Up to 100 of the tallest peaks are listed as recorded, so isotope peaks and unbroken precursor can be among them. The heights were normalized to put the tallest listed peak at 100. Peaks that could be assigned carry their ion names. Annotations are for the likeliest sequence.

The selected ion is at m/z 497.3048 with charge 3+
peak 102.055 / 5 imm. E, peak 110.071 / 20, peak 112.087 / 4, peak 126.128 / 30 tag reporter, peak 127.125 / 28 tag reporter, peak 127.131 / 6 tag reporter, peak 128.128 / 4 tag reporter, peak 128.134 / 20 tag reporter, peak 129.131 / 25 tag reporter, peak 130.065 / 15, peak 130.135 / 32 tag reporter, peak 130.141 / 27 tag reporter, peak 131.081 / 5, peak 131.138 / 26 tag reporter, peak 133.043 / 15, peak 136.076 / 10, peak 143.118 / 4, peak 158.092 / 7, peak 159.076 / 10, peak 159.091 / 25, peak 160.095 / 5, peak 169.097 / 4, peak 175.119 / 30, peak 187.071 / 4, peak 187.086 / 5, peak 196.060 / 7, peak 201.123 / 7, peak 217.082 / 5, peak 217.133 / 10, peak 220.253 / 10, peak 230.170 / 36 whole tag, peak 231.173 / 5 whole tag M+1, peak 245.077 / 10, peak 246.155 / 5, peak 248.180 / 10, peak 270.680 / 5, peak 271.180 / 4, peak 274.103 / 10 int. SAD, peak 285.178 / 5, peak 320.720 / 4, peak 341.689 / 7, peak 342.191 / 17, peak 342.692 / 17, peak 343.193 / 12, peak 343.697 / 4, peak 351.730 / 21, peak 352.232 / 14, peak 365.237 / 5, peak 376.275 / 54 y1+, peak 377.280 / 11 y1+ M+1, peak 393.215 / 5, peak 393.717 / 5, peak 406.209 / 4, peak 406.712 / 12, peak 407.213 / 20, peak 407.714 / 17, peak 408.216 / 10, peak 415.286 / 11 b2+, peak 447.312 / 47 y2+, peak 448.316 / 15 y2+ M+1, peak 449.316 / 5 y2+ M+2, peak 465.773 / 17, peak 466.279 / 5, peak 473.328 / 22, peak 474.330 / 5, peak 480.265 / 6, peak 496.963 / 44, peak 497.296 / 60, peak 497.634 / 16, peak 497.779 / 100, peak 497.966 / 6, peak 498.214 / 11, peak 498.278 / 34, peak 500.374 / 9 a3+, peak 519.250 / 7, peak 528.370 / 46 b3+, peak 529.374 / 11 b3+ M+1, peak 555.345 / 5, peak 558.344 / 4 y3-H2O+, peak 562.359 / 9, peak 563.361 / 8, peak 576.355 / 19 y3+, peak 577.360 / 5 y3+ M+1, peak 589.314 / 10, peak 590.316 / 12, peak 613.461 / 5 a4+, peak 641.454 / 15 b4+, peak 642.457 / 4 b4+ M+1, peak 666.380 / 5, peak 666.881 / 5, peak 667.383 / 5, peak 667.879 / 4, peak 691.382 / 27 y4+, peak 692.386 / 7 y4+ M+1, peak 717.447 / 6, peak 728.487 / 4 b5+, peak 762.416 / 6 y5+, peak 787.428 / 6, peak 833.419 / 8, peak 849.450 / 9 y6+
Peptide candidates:
* K[TMT6plex]GIISADEAK[TMT6plex] (prob. 0.90)
* [TMT6plex]-KGIISADEAK[TMT6plex] (prob. 0.10)
Modifications: a TMT 6/10/11-plex tag on K1 and a TMT 6/10/11-plex tag on K10; Formula: C60[13C]8H118N14[15N]2O20; Explained intensity: 41%; Backbone bonds with an ion: 8 of 9; From protein: Chemotaxis protein CheA (E8L03_05850, A0ABX6ND03); Position in protein: 777-786; Taxon: Oceanidesulfovibrio marinus

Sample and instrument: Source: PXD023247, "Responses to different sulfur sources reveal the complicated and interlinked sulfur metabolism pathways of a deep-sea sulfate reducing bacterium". Taxonomy: Oceanidesulfovibrio marinus. The sample: run type: fraction series; strain: CS1; material: cells. The peptides come from proteins digested with trypsin. For these measurements the instrument was Q Exactive Plus and fragmentation was done by HCD.